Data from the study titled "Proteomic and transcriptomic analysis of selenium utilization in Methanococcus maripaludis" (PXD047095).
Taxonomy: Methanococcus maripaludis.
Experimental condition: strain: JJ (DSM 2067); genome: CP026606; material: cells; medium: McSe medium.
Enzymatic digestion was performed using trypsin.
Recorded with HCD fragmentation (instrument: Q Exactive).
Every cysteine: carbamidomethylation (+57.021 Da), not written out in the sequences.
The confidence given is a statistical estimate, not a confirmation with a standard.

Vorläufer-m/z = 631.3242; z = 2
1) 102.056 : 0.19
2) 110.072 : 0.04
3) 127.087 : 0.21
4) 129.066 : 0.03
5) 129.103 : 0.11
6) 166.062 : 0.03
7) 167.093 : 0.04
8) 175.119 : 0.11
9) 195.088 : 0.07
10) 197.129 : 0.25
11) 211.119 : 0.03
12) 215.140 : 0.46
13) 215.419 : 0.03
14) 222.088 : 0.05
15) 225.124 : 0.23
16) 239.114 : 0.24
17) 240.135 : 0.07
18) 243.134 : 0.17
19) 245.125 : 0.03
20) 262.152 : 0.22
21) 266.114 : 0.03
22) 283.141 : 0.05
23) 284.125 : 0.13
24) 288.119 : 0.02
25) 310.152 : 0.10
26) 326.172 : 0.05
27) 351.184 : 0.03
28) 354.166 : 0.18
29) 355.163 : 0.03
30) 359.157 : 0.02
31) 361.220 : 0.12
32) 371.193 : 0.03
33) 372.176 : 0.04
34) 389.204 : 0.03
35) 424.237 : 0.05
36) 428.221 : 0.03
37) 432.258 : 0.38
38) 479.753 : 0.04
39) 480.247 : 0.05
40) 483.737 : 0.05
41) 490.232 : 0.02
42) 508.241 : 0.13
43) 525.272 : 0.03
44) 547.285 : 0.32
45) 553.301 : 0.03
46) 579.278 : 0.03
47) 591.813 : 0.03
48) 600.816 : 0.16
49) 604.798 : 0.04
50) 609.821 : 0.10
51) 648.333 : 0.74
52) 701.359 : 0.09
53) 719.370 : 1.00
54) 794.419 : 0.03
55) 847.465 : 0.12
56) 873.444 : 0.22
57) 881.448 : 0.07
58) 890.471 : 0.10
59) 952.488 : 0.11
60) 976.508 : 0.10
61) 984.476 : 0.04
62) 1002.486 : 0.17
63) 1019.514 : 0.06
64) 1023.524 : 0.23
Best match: THAASGITNFSR, 90%
Modifications: none
Calculated monoisotopic mass: 1260.6211 Da
Precursor mass error: +10.1 ppm
Explained intensity: 15%
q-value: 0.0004
Protein match: 5,10-methenyltetrahydromethanopterin hydrogenase (hmd, Q6M0Z1)
Residues: 13-24
Species: Methanococcus maripaludis
Neutral mass: 1260.634 Da
Residues whose order the peaks leave open: T1-H2, G6-F10
Fragment ions:
1) 102.056 : 0.19 none
2) 110.072 : 0.04 imm(H)
3) 127.087 : 0.21 none
4) 129.066 : 0.03 none
5) 129.103 : 0.11 none
6) 166.062 : 0.03 none
7) 167.093 : 0.04 none
8) 175.119 : 0.11 y1
9) 195.088 : 0.07 none
10) 197.129 : 0.25 none
11) 211.119 : 0.03 a2
12) 215.140 : 0.46 none
13) 215.419 : 0.03 none
14) 222.088 : 0.05 none
15) 225.124 : 0.23 none
16) 239.114 : 0.24 b2
17) 240.135 : 0.07 none
18) 243.134 : 0.17 none
19) 245.125 : 0.03 y2-NH3
20) 262.152 : 0.22 y2
21) 266.114 : 0.03 none
22) 283.141 : 0.05 none
23) 284.125 : 0.13 none
24) 288.119 : 0.02 none
25) 310.152 : 0.10 b3
26) 326.172 : 0.05 none
27) 351.184 : 0.03 none
28) 354.166 : 0.18 none
29) 355.163 : 0.03 none
30) 359.157 : 0.02 none
31) 361.220 : 0.12 none
32) 371.193 : 0.03 none
33) 372.176 : 0.04 none
34) 389.204 : 0.03 none
35) 424.237 : 0.05 none
36) 428.221 : 0.03 none
37) 432.258 : 0.38 none
38) 479.753 : 0.04 none
39) 480.247 : 0.05 none
40) 483.737 : 0.05 none
41) 490.232 : 0.02 none
42) 508.241 : 0.13 none
43) 525.272 : 0.03 none
44) 547.285 : 0.32 none
45) 553.301 : 0.03 none
46) 579.278 : 0.03 none
47) 591.813 : 0.03 none
48) 600.816 : 0.16 none
49) 604.798 : 0.04 none
50) 609.821 : 0.10 none
51) 648.333 : 0.74 none
52) 701.359 : 0.09 none
53) 719.370 : 1.00 none
54) 794.419 : 0.03 y7
55) 847.465 : 0.12 none
56) 873.444 : 0.22 none
57) 881.448 : 0.07 y8
58) 890.471 : 0.10 none
59) 952.488 : 0.11 y9
60) 976.508 : 0.10 none
61) 984.476 : 0.04 none
62) 1002.486 : 0.17 none
63) 1019.514 : 0.06 none
64) 1023.524 : 0.23 y10